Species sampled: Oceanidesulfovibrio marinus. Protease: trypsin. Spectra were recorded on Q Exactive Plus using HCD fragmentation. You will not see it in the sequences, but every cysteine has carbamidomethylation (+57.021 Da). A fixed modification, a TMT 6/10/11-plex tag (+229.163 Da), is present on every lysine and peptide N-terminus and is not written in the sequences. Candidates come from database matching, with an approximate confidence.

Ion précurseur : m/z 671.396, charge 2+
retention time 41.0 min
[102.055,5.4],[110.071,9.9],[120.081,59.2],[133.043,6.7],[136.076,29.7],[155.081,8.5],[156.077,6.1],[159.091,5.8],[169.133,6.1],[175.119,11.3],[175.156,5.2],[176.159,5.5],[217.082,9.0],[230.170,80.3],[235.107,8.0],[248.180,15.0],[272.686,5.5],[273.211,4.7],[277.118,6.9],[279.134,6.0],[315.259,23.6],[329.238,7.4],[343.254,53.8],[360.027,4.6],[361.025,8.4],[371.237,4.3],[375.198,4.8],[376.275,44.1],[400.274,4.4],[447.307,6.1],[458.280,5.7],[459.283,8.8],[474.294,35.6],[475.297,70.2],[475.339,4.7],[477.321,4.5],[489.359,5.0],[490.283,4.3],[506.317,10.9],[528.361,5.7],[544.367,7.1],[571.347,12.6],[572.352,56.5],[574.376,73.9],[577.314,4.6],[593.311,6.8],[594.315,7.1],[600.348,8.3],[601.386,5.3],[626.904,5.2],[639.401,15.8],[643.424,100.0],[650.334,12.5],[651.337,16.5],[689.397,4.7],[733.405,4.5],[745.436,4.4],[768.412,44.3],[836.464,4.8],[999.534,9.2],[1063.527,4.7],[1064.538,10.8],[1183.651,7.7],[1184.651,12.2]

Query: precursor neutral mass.
(m/z − 1.00728) × 2 = 1340.777 Da.

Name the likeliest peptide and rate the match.
LYFDPTK
Reliability: 99%

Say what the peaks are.
120.081 Imm-F | 136.076 Imm-Y | 230.170 tag ion | 315.259 a1 | 343.254 b1 | 376.275 y1 | 477.321 y2 | 506.317 b2 | 574.376 y3 | 689.397 y4 | 768.412 b4 | 836.464 y5 | 999.534 y6

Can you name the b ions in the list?
b1, b2 and b4.